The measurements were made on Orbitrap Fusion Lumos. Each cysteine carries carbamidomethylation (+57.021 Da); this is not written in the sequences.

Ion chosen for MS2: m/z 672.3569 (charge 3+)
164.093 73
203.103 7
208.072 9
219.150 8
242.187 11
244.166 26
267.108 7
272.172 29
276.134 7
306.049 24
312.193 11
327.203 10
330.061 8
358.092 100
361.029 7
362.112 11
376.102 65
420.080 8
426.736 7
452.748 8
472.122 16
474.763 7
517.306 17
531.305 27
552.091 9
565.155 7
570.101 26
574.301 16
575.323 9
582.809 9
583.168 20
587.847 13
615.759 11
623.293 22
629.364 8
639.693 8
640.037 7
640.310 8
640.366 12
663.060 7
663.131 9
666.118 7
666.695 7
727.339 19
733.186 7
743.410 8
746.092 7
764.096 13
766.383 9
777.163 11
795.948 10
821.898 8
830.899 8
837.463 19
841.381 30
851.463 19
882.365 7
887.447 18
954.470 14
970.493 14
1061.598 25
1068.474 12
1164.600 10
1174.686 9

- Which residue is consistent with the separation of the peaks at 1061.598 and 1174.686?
  Here the gap is 113.088, a match for leucine or isoleucine (L/I) with its residue mass of 113.084.

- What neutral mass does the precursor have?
  2014.049 Da. Working: subtract the proton mass 1.00728 from the m/z, then multiply by 3.

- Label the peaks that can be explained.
  y7 at 841.381, b9(2+) at 531.305, y2 at 244.166, b9 at 1061.598, b15-H3PO4(2+) at 837.463, b7 at 851.463, y6 at 727.339, y15(2+) at 887.447, y8 at 954.470, b10(2+) at 587.847, p-H3PO4(3+) 2nd isotope at 640.366, internal TPL at 312.193, b2 at 242.187, y3-H3PO4 at 327.203, b14(2+) at 795.948, y10 at 1164.600, y10(2+) at 582.809, y13(2+) at 766.383, b10 at 1174.686, y7-H3PO4 at 743.410, y6-H3PO4 at 629.364, y5 at 640.310, p-H3PO4(3+) at 639.693, y14(2+) at 830.899, y14-H2O(2+) at 821.898, p-H3PO4(3+) isotope at 640.037, b8(2+) at 474.763

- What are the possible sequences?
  {"LKIEHETPLLNSSKT(ph)PK": "strong, 95%"}